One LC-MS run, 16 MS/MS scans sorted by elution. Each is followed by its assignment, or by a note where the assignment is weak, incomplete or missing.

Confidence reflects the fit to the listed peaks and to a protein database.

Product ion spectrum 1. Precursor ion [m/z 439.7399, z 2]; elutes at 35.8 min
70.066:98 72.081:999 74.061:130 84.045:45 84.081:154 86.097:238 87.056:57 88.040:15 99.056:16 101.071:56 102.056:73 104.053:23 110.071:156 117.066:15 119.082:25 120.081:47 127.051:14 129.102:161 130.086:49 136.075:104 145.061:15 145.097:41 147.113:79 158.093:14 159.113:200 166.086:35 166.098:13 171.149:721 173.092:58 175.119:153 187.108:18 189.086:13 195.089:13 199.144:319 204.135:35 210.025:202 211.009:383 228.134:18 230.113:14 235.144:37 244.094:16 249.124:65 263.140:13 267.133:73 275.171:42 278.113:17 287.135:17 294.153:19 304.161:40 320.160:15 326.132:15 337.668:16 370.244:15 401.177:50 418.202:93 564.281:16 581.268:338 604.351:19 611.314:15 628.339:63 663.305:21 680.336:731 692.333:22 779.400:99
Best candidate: VVVYNER [0.99]
Assigned peaks:
m/z 72.081: Imm-V
m/z 680.336: y5+
m/z 171.149: a2+
m/z 581.268: y4+
m/z 199.144: b2+
m/z 175.119: y1+
m/z 136.075: Imm-Y
m/z 779.400: y6+
m/z 418.202: y3+
m/z 102.056: Imm-E
m/z 87.056: Imm-N
m/z 401.177: y3-NH3+
m/z 84.045: Imm-E-H2O
m/z 304.161: y2+
m/z 235.144: int(VY-CO)
m/z 663.305: y5-NH3+
m/z 287.135: y2-NH3+
m/z 278.113: int(YN)
m/z 244.094: int(NE)
m/z 158.093: y1-NH3+
m/z 263.140: int(VY)

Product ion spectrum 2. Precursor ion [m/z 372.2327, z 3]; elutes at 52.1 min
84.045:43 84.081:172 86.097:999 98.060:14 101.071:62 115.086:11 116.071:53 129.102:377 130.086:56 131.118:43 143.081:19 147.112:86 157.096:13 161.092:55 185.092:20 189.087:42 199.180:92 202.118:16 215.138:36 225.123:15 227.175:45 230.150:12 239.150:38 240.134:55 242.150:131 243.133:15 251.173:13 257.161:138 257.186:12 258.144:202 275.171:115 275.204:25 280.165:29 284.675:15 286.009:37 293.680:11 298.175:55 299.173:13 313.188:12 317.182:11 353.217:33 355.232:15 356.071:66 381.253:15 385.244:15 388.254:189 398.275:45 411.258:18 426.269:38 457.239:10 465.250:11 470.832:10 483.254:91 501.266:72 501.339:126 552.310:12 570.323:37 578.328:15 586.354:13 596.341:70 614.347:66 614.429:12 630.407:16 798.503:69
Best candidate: STKPSLLIQK [0.99]
Assigned peaks:
m/z 86.097: Imm-L/I
m/z 129.102: y1-H2O+
m/z 258.144: y2-NH3+
m/z 388.254: y3+
m/z 84.081: Imm-K-NH3
m/z 257.161: y2-H2O+
m/z 242.150: int(IQ)
m/z 501.339: y4+
m/z 275.171: y2+
m/z 199.180: int(LL-CO)
m/z 483.254: b5-H2O+
m/z 147.112: y1+
m/z 501.266: b5+
m/z 596.341: b6-H2O+
m/z 798.503: y7+
m/z 614.347: b6+
m/z 101.071: Imm-Q
m/z 130.086: y1-NH3+
m/z 298.175: int(PSL)
m/z 161.092: a2+
m/z 227.175: int(LL)
m/z 84.045: Imm-Q-NH3
m/z 189.087: b2+
m/z 426.269: int(KPSL)
m/z 280.165: int(PSL-H2O)
m/z 185.092: int(PS)
m/z 411.258: int(PSLL)
m/z 355.232: int(LIQ)
m/z 157.096: int(PS-CO)
m/z 251.173: y4++
m/z 586.354: a6+
m/z 299.173: b3-H2O+
m/z 230.150: int(TK)
m/z 313.188: int(KPS)
m/z 614.429: y5+
m/z 317.182: b3+

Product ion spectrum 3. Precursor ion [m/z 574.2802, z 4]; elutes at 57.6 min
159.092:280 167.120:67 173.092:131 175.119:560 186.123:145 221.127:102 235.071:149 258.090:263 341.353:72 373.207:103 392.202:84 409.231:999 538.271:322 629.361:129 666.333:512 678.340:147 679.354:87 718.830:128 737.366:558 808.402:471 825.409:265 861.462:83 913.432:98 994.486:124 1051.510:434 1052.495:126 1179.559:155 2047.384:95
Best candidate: GKTAVTAAGTPC[+57.0215]QGWAAQEPHR [0.99]
Assigned peaks:
m/z 409.231: y3+
m/z 175.119: y1+
m/z 737.366: y6+
m/z 666.333: y5+
m/z 808.402: y7+
m/z 1051.510: y9+
m/z 538.271: y4+
m/z 159.092: Imm-W
m/z 258.090: int(PC[+57.0215])
m/z 1179.559: y10+
m/z 186.123: b2+
m/z 173.092: int(TA)
m/z 629.361: b7+
m/z 718.830: y12++
m/z 994.486: y8+
m/z 373.207: int(TAVT)
m/z 392.202: y3-NH3+

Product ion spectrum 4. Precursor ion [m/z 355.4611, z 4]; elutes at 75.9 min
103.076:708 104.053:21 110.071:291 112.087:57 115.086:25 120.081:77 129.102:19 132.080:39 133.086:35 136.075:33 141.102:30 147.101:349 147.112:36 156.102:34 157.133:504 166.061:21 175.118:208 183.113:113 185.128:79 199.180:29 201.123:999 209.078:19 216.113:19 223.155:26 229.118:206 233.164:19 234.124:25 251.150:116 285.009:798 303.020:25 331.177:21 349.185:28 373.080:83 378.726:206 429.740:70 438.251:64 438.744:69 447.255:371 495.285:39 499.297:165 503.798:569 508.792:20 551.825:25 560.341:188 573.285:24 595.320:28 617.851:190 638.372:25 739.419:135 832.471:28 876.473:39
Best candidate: ALDILHTRPINR [0.99]
Assigned peaks:
m/z 201.123: int(LD-CO)
m/z 503.798: y8++
m/z 157.133: a2+
m/z 447.255: y7++
m/z 110.071: Imm-H
m/z 175.118: y1+
m/z 378.726: y6++
m/z 229.118: int(LD)
m/z 617.851: y10++
m/z 560.341: y9++
m/z 499.297: y4+
m/z 739.419: y6-NH3+
m/z 251.150: int(LH)
m/z 185.128: b2+
m/z 438.744: y7-NH3++
m/z 438.251: y7-H2O++
m/z 112.087: Imm-R-NH3
m/z 876.473: y7-NH3+
m/z 495.285: y8-NH3++
m/z 223.155: int(LH-CO)
m/z 551.825: y9-NH3++
m/z 638.372: y5-NH3+

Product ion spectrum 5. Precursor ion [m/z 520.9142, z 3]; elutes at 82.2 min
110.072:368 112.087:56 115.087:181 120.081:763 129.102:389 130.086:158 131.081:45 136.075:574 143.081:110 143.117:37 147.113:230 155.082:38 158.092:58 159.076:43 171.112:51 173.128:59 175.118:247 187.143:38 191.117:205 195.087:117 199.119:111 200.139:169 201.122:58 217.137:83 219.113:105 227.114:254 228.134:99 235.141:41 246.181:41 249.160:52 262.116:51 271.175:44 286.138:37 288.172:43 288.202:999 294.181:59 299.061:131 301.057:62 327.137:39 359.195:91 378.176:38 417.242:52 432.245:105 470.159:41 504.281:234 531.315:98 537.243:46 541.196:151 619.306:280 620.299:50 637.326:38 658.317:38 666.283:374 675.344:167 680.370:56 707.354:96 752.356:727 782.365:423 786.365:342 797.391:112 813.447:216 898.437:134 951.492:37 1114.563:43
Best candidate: GHIDNELYDSIER [0.95]
Assigned peaks:
m/z 752.356: y12++
m/z 136.075: Imm-Y
m/z 782.365: y6+
m/z 666.283: b6+
m/z 110.072: Imm-H
m/z 619.306: y5+
m/z 175.118: y1+
m/z 504.281: y4+
m/z 195.087: b2+
m/z 158.092: y1-NH3+
m/z 112.087: Imm-R-NH3
m/z 417.242: y3+
m/z 537.243: b5+

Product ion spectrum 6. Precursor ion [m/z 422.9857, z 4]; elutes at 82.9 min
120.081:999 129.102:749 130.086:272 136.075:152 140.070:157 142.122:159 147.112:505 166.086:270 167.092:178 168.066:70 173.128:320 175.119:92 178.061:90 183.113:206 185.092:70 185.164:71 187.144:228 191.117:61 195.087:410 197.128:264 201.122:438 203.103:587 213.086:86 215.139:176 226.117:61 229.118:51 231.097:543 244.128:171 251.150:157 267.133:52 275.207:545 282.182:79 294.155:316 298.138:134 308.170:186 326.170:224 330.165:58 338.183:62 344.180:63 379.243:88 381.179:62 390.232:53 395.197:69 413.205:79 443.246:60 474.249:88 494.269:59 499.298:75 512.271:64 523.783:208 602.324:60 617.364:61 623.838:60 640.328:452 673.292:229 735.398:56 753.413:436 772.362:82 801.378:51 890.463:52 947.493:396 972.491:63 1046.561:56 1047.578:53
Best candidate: ITEVSLVGHLSYDKK [0.99]
Assigned peaks:
m/z 129.102: y1-H2O+
m/z 275.207: y2+
m/z 147.112: y1+
m/z 640.328: y5+
m/z 753.413: y6+
m/z 947.493: y8+
m/z 294.155: int(VGH)
m/z 130.086: y1-NH3+
m/z 197.128: b2-H2O+
m/z 187.144: a2+
m/z 326.170: b3-H2O+
m/z 523.783: y9++
m/z 308.170: int(GHL)
m/z 215.139: b2+
m/z 136.075: Imm-Y
m/z 474.249: y8++
m/z 512.271: b5-H2O+
m/z 344.180: b3+
m/z 338.183: int(HLS)
m/z 623.838: y11++
m/z 443.246: b4+
m/z 330.165: int(TEV)
m/z 1046.561: y9+
m/z 735.398: y6-H2O+
m/z 390.232: y3+
m/z 890.463: y7+

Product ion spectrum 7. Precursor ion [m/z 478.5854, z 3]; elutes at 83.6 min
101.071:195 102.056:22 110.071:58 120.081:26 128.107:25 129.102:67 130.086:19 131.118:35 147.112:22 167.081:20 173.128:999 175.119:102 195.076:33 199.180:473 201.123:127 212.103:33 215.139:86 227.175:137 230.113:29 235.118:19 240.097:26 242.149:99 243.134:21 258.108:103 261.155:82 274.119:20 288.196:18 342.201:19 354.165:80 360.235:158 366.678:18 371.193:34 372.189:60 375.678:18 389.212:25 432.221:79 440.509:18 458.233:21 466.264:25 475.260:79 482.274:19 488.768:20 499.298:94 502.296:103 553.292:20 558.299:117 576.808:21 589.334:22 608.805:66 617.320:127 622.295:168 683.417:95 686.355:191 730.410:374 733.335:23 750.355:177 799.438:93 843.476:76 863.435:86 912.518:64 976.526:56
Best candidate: SLQELLQM[+15.9949]DGKR [0.99]
Assigned peaks:
m/z 173.128: a2+
m/z 199.180: int(LL-CO)
m/z 101.071: Imm-Q
m/z 686.355: y6-CH4SO+
m/z 750.355: y6+
m/z 622.295: y5+
m/z 360.235: y3+
m/z 227.175: int(LL)
m/z 201.123: b2+
m/z 617.320: y10++
m/z 558.299: y5-CH4SO+
m/z 258.108: int(QE)
m/z 175.119: y1+
m/z 242.149: int(LQ)
m/z 799.438: y7-CH4SO+
m/z 215.139: int(EL-CO)
m/z 863.435: y7+
m/z 432.221: y7++
m/z 475.260: y4+
m/z 608.805: y10-NH3++
m/z 976.526: y8+
m/z 371.193: int(LQE)
m/z 230.113: int(QE-CO)
m/z 240.097: int(QE-H2O)
m/z 733.335: y6-NH3+
m/z 102.056: Imm-E
m/z 458.233: b4+
m/z 243.134: int(EL)
m/z 488.768: y8++
m/z 553.292: y9++
m/z 375.678: y6++
m/z 366.678: y6-H2O++

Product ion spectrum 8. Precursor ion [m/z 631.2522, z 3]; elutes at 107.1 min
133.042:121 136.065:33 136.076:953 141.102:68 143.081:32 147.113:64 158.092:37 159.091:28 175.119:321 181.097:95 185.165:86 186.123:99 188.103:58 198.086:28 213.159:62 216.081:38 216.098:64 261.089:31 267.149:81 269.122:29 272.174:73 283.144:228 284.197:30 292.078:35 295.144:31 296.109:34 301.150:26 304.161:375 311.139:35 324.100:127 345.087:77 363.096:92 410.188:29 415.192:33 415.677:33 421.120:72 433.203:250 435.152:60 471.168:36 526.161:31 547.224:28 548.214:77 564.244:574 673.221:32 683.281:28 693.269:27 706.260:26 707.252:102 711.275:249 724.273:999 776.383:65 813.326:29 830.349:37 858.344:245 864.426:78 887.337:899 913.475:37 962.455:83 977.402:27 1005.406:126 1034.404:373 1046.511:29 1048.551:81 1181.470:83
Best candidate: GKDSC[+57.0215]YFFYC[+57.0215]MEER [0.99]
Assigned peaks:
m/z 724.273: y5+
m/z 136.076: Imm-Y
m/z 887.337: y6+
m/z 564.244: y4+
m/z 304.161: y2+
m/z 1034.404: y7+
m/z 175.119: y1+
m/z 433.203: y3+
m/z 711.275: b6+
m/z 858.344: b7+
m/z 283.144: int(YF-CO)
m/z 324.100: int(C[+57.0215]Y)
m/z 1005.406: b8+
m/z 133.042: Imm-C(cam)
m/z 707.252: y5-NH3+
m/z 186.123: b2+
m/z 363.096: int(DSC[+57.0215])
m/z 1181.470: y8+
m/z 267.149: int(FF-CO)
m/z 548.214: b5+
m/z 345.087: int(DSC[+57.0215]-H2O)
m/z 421.120: int(C[+57.0215]ME)
m/z 158.092: y1-NH3+
m/z 830.349: a7+
m/z 471.168: int(C[+57.0215]YF)
m/z 311.139: int(YF)
m/z 292.078: int(C[+57.0215]M)
m/z 415.192: y3-H2O+
m/z 261.089: int(ME)
m/z 295.144: int(FF)
m/z 526.161: int(DSC[+57.0215]Y)
m/z 683.281: a6+
m/z 693.269: b6-H2O+
m/z 706.260: y5-H2O+
m/z 301.150: b3+

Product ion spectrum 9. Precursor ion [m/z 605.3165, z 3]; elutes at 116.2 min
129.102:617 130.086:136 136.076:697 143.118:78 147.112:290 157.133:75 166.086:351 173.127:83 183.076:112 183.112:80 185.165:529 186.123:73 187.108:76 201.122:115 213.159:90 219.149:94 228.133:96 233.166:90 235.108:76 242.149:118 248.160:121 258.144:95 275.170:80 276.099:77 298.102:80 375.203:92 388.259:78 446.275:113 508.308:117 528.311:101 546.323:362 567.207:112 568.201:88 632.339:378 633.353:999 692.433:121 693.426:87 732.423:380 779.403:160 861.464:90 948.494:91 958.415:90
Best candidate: GKFDLAFSSEVSGTLQK [0.99]
Assigned peaks:
m/z 633.353: y6+
m/z 129.102: y1-H2O+
m/z 732.423: y7+
m/z 632.339: b6+
m/z 546.323: y5+
m/z 147.112: y1+
m/z 779.403: b7+
m/z 130.086: y1-NH3+
m/z 242.149: int(LQ)
m/z 528.311: y5-H2O+
m/z 258.144: y2-NH3+
m/z 948.494: y9+
m/z 861.464: y8+
m/z 275.170: y2+
m/z 388.259: y3+
m/z 235.108: int(FS)
m/z 187.108: int(VS)
m/z 186.123: b2+

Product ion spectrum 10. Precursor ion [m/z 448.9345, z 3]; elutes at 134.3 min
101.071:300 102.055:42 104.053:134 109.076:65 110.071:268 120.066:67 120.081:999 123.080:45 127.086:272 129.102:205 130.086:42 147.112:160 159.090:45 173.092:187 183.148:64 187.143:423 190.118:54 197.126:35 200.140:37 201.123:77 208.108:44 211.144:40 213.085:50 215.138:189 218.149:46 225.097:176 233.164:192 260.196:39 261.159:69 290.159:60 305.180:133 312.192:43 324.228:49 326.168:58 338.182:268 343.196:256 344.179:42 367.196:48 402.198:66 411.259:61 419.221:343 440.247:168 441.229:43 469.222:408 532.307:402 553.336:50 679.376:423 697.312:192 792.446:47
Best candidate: TLQPLLFINSAK [0.99]
Assigned peaks:
m/z 120.081: Imm-F
m/z 187.143: a2+
m/z 679.376: y6+
m/z 532.307: y5+
m/z 419.221: y4+
m/z 101.071: Imm-Q
m/z 343.196: b3+
m/z 129.102: y1-H2O+
m/z 233.164: int(LF-CO)
m/z 215.138: b2+
m/z 440.247: b4+
m/z 147.112: y1+
m/z 305.180: y3+
m/z 201.123: y2-NH3+
m/z 261.159: int(LF)
m/z 402.198: y4-NH3+
m/z 183.148: int(PL-CO)
m/z 326.168: b3-NH3+
m/z 553.336: b5+
m/z 324.228: int(PLL)
m/z 792.446: y7+
m/z 218.149: y2+
m/z 130.086: y1-NH3+
m/z 211.144: int(PL)
m/z 200.140: y2-H2O+
m/z 197.126: b2-H2O+

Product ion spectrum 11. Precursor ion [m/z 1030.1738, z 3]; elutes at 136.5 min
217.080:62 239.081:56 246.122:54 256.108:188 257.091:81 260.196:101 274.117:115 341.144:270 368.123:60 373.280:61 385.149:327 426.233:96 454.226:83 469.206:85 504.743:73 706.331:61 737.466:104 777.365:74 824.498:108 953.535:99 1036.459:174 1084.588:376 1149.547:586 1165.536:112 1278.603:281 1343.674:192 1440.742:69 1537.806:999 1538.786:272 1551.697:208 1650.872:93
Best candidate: WSEPPTC[+57.0215]LHAC[+57.0215]VIPENIMESHNIILK [0.90]
Assigned peaks:
m/z 1537.806: y13+
m/z 1084.588: y9+
m/z 385.149: b3-H2O+
m/z 341.144: int(PEN)
m/z 1551.697: b13+
m/z 1343.674: y23++
m/z 256.108: b2-H2O+
m/z 274.117: b2+
m/z 824.498: y7+
m/z 737.466: y6+
m/z 260.196: y2+
m/z 953.535: y8+
m/z 1650.872: y14+
m/z 454.226: int(IPEN)
m/z 1440.742: y12+
m/z 217.080: int(SE)
m/z 706.331: int(PPTC[+57.0215]LH)
m/z 373.280: y3+
m/z 246.122: a2+

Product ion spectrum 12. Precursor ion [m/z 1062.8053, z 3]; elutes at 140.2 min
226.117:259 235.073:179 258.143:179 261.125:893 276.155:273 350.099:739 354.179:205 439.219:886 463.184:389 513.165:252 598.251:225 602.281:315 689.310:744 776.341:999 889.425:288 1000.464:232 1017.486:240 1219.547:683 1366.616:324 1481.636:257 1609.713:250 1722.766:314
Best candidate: IM[+15.9949]SDYPQQFHSNLQDFSDQLSSYYEK [0.99]
Assigned peaks:
m/z 776.341: y6+
m/z 261.125: b2+
m/z 439.219: y3+
m/z 689.310: y5+
m/z 350.099: int(M[+15.9949]SD)
m/z 1219.547: y10+
m/z 463.184: b4+
m/z 1366.616: y11+
m/z 602.281: y4+
m/z 1722.766: y14+
m/z 889.425: y7+
m/z 276.155: y2+
m/z 226.117: int(PQ)
m/z 1481.636: y12+
m/z 513.165: int(M[+15.9949]SDY)
m/z 1609.713: y13+
m/z 1017.486: y8+
m/z 1000.464: y8-NH3+
m/z 354.179: int(PQQ)
m/z 235.073: int(M[+15.9949]S)
m/z 258.143: y2-H2O+

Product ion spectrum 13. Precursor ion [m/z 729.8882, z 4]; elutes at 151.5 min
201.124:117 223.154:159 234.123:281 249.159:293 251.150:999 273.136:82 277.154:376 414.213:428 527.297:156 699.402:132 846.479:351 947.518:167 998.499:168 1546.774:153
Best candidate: IHYLLNEDIMKNEKDLTFYYLIK [0.90]
Assigned peaks:
m/z 251.150: b2+
m/z 414.213: b3+
m/z 277.154: int(YL)
m/z 846.479: y6+
m/z 249.159: int(YL-CO)
m/z 998.499: b8+
m/z 947.518: y7+
m/z 223.154: a2+
m/z 527.297: b4+
m/z 699.402: y5+

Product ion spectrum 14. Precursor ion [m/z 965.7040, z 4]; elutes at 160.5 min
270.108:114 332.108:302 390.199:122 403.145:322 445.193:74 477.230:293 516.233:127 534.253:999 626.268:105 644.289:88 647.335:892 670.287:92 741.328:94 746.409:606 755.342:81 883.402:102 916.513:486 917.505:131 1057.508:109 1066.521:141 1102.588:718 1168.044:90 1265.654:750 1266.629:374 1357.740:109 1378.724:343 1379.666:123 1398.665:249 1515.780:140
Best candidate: ASEDLQNVAHNSLM[+15.9949]AMAEETGEHLYWGLVLGSQDK [0.45]; or ASEDLQNVAHNSLMAM[+15.9949]AEETGEHLYWGLVLGSQDK [0.45]
The peaks do not settle the modification site.
Assigned peaks for the leading candidate:
m/z 534.253: y5+
m/z 647.335: y6+
m/z 1265.654: y11+
m/z 1102.588: y10+
m/z 746.409: y7+
m/z 916.513: y9+
m/z 1378.724: y12+
m/z 403.145: b4+
m/z 332.108: int(SED)
m/z 477.230: y4+
m/z 1066.521: y19++
m/z 1515.780: y13+
m/z 516.233: b5+
m/z 1379.666: b13+
m/z 390.199: y3+
m/z 270.108: b3-H2O+
m/z 1057.508: y19-H2O++
m/z 626.268: b6-H2O+
m/z 644.289: b6+
m/z 755.342: b14-NH3++
m/z 445.193: int(SEDL)

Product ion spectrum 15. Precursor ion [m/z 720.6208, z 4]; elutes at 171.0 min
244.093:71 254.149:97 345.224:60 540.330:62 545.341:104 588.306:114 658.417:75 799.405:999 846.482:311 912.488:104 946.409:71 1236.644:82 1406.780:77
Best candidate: DQATTSDNLFIAPVGISTAMGMISLGLR [0.90]
Assigned peaks:
m/z 846.482: y8+
m/z 545.341: y5+
m/z 254.149: int(PVG)
m/z 1236.644: y12+
m/z 658.417: y6+
m/z 946.409: b9+
m/z 244.093: b2+
m/z 345.224: y3+

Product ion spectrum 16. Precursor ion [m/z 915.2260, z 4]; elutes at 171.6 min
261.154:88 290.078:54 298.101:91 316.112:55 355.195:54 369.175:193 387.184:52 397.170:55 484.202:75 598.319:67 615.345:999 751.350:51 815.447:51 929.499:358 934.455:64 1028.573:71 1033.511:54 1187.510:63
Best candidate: EADVSLTAFVLIALQEARDIC[+57.0215]EGQVNSLPGSINK [0.60]; or other [0.40]
Assigned peaks:
m/z 615.345: y6+
m/z 929.499: y9+
m/z 298.101: b3-H2O+
m/z 261.154: y2+
m/z 484.202: b5-H2O+
m/z 1028.573: y10+
m/z 598.319: y6-NH3+
m/z 934.455: b9+
m/z 397.170: b4-H2O+
m/z 316.112: b3+
m/z 1033.511: b10+
m/z 290.078: int(C[+57.0215]E)
m/z 355.195: int(SLPG)
m/z 815.447: y8+

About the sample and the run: Digestion protease: trypsin. Tandem mass spectra were obtained on Q Exactive Plus.